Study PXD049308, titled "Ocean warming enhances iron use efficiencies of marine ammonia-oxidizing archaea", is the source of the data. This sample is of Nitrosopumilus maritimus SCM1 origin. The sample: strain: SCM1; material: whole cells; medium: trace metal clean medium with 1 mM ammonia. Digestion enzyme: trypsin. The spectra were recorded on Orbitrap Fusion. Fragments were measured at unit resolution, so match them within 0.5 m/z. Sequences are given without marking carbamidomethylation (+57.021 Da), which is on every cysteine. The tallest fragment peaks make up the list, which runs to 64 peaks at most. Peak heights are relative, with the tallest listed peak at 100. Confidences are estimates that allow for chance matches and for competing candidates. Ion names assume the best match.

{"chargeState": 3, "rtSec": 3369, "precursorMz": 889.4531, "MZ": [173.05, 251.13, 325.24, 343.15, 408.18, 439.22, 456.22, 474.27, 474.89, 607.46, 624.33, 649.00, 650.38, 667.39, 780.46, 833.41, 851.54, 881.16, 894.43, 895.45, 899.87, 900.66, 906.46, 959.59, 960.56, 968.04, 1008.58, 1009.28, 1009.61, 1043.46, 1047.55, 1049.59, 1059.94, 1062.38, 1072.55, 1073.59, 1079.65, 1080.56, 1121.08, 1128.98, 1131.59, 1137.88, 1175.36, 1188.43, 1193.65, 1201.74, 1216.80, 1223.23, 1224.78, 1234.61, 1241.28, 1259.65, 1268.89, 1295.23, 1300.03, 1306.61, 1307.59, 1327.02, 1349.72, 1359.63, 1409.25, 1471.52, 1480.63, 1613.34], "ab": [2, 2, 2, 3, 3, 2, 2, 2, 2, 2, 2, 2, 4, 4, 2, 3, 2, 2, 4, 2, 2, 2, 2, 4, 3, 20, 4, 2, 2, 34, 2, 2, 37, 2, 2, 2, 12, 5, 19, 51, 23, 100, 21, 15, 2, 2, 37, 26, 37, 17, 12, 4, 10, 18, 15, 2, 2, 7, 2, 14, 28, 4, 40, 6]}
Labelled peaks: 173.05 [b2], 343.15 [b4-H2O], 439.22 [y3], 456.22 [b5-H2O], 474.27 [b5], 607.46 [b12-H2O++], 650.38 [y5-NH3], 667.39 [y5], 833.41 [b8-H2O], 894.43 [y7], 895.45 [y7 iso1], 1008.58 [y8], 1047.55 [b10], 1079.65 [y9], 1080.56 [y9 iso1], 1306.61 [y11], 1307.59 [y11 iso1]
Match: TASTIYDVPVIAENIANNLNNYTR [0.90]
Modified residues: none | Molecular formula: C116H184N32O40 | Calculated mass: 2665.3348 Da | Precursor error: +1.0 ppm | Matched intensity: 8% | Precursor neutral mass: 2665.337 Da | Order not fixed by the main ion series: T1-A2, S3-I5, Y6-V10, I11-E13, N14-I15, N18-L19, Y22-R24